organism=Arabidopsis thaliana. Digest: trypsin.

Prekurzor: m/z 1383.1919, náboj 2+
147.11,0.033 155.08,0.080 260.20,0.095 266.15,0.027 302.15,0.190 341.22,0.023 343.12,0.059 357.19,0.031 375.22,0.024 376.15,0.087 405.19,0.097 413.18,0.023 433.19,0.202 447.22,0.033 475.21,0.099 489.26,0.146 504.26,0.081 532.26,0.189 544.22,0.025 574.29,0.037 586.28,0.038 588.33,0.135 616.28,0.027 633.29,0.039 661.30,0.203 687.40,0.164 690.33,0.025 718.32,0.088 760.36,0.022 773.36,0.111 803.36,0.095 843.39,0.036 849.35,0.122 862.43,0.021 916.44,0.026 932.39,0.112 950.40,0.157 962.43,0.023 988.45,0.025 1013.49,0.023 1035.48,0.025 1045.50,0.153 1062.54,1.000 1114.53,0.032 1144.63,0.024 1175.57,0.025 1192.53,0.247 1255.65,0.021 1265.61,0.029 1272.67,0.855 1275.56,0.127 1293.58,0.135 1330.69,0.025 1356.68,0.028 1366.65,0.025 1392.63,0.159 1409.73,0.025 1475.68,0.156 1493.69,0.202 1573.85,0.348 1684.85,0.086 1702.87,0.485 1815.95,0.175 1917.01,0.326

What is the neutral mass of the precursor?
2764.369 Da, the result of (m/z minus 1.00728) times 2.

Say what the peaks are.
y1 at 147.11; b2 at 155.08; y2 at 260.20; b3 at 302.15; y3 at 375.22; int(PYD) at 376.15; a4 at 405.19; b4 at 433.19; int(MTLE) at 475.21; y4 at 489.26; a5 at 504.26; b5 at 532.26; int(PYDVV) at 574.29; int(PIPYD) at 586.28; y5 at 588.33; b6 at 661.30; y6 at 687.40; b7 at 718.32; b8 at 849.35; b9-H2O at 932.39; b9 at 950.40; y9 at 1062.54; b11 at 1192.53; y11-NH3 at 1255.65; y11 at 1272.67; b12-H2O at 1275.56; b12 at 1293.58; b13 at 1392.63; b14-H2O at 1475.68; b14 at 1493.69; y14 at 1573.85; y15 at 1702.87; y16 at 1815.95; y17 at 1917.01

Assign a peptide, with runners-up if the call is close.
PGFMVEGMTLETVTPIPYDVVNDLK 0.99

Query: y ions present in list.
y1, y2, y3, y4, y5, y6, y9, y11, y14, y15, y16 and y17.